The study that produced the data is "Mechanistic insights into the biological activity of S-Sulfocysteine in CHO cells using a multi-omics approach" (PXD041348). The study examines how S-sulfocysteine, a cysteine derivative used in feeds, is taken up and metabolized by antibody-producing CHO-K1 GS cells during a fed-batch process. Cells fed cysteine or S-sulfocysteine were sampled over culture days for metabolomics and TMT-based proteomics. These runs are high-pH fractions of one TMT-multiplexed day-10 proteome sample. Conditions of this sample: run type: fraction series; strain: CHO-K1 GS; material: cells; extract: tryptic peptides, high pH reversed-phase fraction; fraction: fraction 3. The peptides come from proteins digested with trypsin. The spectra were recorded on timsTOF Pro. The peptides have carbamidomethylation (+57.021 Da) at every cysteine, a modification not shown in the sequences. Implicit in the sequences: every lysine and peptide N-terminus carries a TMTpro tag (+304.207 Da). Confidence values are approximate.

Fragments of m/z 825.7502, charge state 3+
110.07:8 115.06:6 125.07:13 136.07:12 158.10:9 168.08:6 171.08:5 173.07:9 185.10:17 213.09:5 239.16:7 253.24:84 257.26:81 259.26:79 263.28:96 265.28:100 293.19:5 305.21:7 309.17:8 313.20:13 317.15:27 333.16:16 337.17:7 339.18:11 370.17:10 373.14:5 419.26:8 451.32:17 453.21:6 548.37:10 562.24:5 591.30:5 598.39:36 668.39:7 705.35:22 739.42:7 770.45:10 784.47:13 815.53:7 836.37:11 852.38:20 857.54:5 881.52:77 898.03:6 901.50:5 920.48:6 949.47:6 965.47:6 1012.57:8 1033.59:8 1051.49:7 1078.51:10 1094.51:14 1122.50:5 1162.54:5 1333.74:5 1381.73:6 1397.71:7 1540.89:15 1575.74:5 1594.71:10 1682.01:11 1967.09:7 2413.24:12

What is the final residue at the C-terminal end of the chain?
The residue is lysine (K).

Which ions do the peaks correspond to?
m/z 305.21: cleaved tag
m/z 370.17: PSAN internal
m/z 419.26: b1
m/z 451.32: y1
m/z 591.30: b3
m/z 598.39: y2
m/z 705.35: b4
m/z 784.47: y3
m/z 852.38: b5
m/z 881.52: y4
m/z 965.47: b6
m/z 1012.57: y5
m/z 1094.51: b7
m/z 1381.73: y9
m/z 1594.71: b12

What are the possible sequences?
NGDNM[Oxidation]LEPSANMPWFK
Chance of being right: 99%

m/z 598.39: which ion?
The peak at m/z 598.39 is y2: the last 2 residues (FK), charge 1+.